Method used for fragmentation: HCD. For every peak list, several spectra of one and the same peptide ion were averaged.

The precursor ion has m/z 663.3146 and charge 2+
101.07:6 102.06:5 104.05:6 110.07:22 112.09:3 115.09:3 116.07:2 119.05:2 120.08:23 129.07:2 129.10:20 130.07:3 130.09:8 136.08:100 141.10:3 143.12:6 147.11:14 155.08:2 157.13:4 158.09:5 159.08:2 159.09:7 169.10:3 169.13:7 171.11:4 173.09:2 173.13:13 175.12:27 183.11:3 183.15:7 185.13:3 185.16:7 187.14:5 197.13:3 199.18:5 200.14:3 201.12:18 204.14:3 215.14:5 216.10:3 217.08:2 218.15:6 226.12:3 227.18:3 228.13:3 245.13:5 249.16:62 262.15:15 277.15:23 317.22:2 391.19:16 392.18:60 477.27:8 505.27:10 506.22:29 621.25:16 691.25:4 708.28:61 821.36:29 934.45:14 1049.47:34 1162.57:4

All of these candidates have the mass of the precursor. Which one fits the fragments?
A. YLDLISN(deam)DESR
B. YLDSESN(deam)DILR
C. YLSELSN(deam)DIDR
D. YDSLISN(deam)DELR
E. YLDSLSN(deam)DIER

Answer: A (YLDLISN(deam)DESR). b and y ion matches: 13 for A, 6 for B, 4 for C, 2 for D and 6 for E.

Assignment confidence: 99%
Annotated peaks: y1 +R at 175.12, y2 +S at 262.15, y3 +E at 391.19, y4 +D at 506.22, y5 +N(deam) at 621.25, y6 +S at 708.28, y7 +I at 821.36, y8 +L at 934.45, y9 +D at 1049.47, y10 +L at 1162.57, b2 +YL at 277.15, b3 +D at 392.18, b4 +L at 505.27, y1-NH3 at 158.09, y2-NH3 at 245.13, y6-NH3 at 691.25, a2 at 249.16, a4 at 477.27, int IS-CO at 173.13, int IS-H2O at 183.11, int LI-CO at 199.18, int IS at 201.12, int ES at 217.08, int LI at 227.18, imm(E) at 102.06, imm(R-NH3) at 112.09, imm(Y) at 136.08